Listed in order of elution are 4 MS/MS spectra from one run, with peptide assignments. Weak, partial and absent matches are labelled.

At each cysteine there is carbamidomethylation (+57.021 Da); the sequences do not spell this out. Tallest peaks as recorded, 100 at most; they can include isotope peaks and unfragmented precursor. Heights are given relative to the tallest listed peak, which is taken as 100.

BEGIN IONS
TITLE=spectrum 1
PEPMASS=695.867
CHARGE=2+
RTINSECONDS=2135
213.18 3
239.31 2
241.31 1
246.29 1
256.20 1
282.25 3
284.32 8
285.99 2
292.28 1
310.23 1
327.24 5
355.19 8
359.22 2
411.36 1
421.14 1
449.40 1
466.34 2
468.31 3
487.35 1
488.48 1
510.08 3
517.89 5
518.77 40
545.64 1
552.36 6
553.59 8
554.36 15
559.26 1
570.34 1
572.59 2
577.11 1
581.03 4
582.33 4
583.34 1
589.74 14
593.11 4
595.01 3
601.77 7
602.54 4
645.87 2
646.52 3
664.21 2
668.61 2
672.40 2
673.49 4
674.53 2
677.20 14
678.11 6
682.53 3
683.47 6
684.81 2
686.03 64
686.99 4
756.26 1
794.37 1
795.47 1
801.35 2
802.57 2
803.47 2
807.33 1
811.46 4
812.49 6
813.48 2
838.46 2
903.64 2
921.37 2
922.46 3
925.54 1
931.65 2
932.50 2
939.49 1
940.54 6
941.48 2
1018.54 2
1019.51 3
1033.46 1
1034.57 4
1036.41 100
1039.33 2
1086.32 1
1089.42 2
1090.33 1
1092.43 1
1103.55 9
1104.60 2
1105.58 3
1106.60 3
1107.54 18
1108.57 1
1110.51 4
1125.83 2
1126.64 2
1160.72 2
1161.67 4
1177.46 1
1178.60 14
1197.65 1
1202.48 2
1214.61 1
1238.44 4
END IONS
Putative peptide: VLAAPQEESNAQK[+6.0201]
Confidence: near certain
Bonds covered: 11 of 12 | Organism: Mus musculus
Fragment annotation:
- b2, 213.18
- b3, 284.32
- a4, 327.24
- b4, 355.19
- y4, 466.34
- y9++, 518.77
- a6, 552.36
- y5, 553.59
- y10++, 554.36
- y11++, 589.74
- y12++, 646.52
- y6, 682.53
- y7, 811.46
- y8-NH3, 922.46
- y9-NH3, 1019.51
- y9, 1036.41
- b10, 1039.33
- y10, 1107.54
- y10 M+1, 1108.57
- b11, 1110.51
- y11-NH3, 1161.67
- y11, 1178.60
- b12, 1238.44

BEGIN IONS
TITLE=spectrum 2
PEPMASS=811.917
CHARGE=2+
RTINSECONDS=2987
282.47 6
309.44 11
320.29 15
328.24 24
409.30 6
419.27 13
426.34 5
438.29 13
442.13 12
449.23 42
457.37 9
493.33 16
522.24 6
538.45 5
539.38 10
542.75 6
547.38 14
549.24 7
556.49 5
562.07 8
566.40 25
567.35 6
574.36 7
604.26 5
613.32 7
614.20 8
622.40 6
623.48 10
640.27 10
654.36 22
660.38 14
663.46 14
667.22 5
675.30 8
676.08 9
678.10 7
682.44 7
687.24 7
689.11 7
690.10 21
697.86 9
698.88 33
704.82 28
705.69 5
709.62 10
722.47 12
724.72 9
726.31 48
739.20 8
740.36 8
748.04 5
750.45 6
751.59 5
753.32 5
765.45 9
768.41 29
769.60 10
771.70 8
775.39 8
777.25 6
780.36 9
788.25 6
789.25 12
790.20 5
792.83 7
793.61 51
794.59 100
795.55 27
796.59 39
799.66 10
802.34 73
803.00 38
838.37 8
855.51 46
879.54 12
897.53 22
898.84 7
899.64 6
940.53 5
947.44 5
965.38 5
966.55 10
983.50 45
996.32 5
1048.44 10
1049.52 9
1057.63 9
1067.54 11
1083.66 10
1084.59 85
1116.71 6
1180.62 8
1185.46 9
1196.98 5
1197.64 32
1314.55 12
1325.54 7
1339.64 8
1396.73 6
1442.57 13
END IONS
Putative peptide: LLAQLTQECQEQR[+6.0201]
Confidence: near certain
Bonds covered: 9 of 12 | Organism: Mus musculus
Fragment annotation:
- b4-NH3, 409.30
- b4, 426.34
- y3, 438.29
- b5, 539.38
- y4, 566.40
- y4 M+1, 567.35
- b6-H2O, 622.40
- b6-NH3, 623.48
- y10++, 663.46
- y11++, 698.88
- y5, 726.31
- b7-H2O, 750.45
- b7, 768.41
- b7 M+1, 769.60
- p-H2O++, 803.00
- y6-NH3, 838.37
- y6, 855.51
- b8-H2O, 879.54
- b8, 897.53
- y7, 983.50
- b9, 1057.63
- y8-NH3, 1067.54
- y8, 1084.59
- y9-NH3, 1180.62
- y9, 1197.64
- y11, 1396.73

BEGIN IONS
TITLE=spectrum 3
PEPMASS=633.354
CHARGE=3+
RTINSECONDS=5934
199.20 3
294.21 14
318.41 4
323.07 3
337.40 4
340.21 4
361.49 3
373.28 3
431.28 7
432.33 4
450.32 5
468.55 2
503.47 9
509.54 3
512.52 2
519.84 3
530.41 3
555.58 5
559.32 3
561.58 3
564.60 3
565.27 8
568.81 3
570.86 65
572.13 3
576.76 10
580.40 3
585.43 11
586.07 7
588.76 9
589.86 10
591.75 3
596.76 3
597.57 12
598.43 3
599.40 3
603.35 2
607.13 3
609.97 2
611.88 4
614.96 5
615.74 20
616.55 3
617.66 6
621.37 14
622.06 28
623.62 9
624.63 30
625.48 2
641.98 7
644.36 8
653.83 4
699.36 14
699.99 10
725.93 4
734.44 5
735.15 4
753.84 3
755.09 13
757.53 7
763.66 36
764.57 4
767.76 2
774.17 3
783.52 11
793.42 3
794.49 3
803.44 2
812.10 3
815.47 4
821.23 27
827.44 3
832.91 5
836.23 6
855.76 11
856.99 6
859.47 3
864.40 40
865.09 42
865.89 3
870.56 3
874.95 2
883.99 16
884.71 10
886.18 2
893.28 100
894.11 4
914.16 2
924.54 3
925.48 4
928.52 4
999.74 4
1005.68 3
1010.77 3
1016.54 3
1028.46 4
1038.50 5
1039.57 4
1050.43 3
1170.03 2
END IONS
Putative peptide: IGSDQDLGIELLNVLHR[+6.0201]
Confidence: near certain
Bonds covered: 12 of 16 | Organism: Mus musculus
Fragment annotation:
- b4, 373.28
- y3, 431.28
- y4, 530.41
- y15-H2O+++ or b11++, 570.86
- y10++, 585.43
- y5, 644.36
- y12++, 699.36
- y6, 757.53
- y13++, 763.66
- y14++, 821.23
- y15++, 864.40
- y7, 870.56
- y16-H2O++, 883.99
- y16++, 893.28
- y8, 999.74
- b10, 1028.46

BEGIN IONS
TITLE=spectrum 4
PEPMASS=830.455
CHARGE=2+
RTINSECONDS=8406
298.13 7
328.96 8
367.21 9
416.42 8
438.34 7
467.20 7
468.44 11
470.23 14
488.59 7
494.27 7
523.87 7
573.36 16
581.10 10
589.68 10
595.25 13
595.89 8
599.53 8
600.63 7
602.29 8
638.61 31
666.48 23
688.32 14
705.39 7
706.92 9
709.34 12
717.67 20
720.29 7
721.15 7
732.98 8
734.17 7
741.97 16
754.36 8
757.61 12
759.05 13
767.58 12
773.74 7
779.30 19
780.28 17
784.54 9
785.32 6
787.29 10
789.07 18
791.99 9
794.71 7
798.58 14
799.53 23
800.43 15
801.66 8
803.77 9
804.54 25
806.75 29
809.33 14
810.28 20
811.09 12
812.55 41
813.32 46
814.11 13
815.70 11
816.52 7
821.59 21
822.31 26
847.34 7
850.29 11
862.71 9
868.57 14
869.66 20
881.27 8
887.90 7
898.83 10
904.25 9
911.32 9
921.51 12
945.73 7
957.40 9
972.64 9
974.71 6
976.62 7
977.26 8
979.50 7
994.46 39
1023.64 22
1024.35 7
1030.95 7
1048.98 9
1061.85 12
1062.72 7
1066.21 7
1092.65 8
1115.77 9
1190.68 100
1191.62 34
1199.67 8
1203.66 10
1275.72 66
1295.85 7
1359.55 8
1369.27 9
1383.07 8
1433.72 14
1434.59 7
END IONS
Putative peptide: no peptide assigned

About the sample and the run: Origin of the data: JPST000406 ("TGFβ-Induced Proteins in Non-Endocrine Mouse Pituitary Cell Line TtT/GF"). Sample: Mus musculus. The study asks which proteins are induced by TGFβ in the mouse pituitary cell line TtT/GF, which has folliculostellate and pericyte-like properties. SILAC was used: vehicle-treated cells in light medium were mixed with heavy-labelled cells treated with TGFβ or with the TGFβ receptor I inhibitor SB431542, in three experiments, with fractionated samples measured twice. Sample details: strain: TtT/GF; material: cultured cells; silac mix: vehicle (light) and TGFβ (heavy); fraction: fraction 4. Digestion protease: trypsin. Instrument | LTQ Orbitrap. Low-resolution MS/MS; allow 0.5 m/z on fragment masses.